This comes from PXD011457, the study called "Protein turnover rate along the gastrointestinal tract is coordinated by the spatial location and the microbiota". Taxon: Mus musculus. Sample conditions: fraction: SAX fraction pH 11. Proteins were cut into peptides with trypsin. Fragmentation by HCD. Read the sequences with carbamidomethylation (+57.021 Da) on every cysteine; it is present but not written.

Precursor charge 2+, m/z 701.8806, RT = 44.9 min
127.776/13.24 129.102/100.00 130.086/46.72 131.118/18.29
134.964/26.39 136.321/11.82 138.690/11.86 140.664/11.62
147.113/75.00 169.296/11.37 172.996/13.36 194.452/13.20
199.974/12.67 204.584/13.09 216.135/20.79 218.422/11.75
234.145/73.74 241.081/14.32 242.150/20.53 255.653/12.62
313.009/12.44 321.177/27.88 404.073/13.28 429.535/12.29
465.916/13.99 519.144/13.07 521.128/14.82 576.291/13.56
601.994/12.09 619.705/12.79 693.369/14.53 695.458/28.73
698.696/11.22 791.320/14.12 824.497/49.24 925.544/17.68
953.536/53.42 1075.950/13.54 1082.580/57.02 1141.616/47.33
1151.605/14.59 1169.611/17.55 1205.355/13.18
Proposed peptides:
  LQARLLEEESSK 0.99
PTMs: none; Chemical formula: C59H103N17O22; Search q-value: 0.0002; Source protein: Switch-associated protein 70 (Swap70, Q6A028); Protein positions: 449-460; Species: Mus musculus; Observed mass: 1401.747 Da
Interpreted peaks: 129.102 = y1-H2O; 130.086 = y1-NH3; 147.113 = y1; 216.135 = y2-H2O; 234.145 = y2; 242.150 = b2; 321.177 = y3; 693.369 = precursor-NH3++; 695.458 = b6; 824.497 = b7; 925.544 = a8; 953.536 = b8; 1082.580 = b9; 1141.616 = a10; 1151.605 = b10-H2O; 1169.611 = b10